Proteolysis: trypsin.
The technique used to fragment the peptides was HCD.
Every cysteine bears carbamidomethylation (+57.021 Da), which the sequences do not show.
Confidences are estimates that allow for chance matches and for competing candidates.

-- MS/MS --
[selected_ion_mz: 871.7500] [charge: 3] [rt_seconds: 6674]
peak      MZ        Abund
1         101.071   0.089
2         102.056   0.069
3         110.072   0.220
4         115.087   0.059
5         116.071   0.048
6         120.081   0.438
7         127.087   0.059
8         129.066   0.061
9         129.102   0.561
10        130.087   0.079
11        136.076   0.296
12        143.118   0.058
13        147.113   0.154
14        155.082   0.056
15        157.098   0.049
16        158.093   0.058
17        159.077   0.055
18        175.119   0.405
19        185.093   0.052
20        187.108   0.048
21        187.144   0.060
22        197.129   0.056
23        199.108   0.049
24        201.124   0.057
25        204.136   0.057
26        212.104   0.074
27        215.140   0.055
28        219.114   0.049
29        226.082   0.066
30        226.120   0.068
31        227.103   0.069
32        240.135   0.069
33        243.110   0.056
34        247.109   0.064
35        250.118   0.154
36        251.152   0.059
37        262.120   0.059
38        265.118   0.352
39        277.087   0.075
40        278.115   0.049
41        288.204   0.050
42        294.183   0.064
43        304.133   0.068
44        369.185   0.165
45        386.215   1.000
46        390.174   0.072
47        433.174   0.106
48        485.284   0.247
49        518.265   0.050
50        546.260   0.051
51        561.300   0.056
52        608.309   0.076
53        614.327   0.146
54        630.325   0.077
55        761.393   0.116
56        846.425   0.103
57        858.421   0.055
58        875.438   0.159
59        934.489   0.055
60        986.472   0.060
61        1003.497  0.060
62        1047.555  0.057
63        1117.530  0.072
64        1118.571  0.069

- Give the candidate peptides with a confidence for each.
  GVM[+15.9949]EIKEASSVSDFNQNFEVPNR (99%)

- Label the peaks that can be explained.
  101.071 immonium Q
102.056 immonium E
120.081 immonium F
129.102 a2
157.098 b2
158.093 y1-NH3
159.077 int(AS)
175.119 y1
187.108 int(SV)
197.129 int(VP)
212.104 int(PN)
219.114 int(VM[+15.9949]-CO)
240.135 b3-CH4SO
243.110 int(NQ)
247.109 int(VM[+15.9949])
262.120 int(FN)
277.087 int(M[+15.9949]E)
304.133 b3
369.185 y3-NH3
386.215 y3
433.174 b4
485.284 y4
518.265 a5
546.260 b5
614.327 y5
761.393 y6
875.438 y7
986.472 y8-NH3
1003.497 y8
1117.530 y9

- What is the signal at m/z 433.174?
  The identity of the m/z 433.174 peak is b4: the first 4 residues (GVME), charge 1+.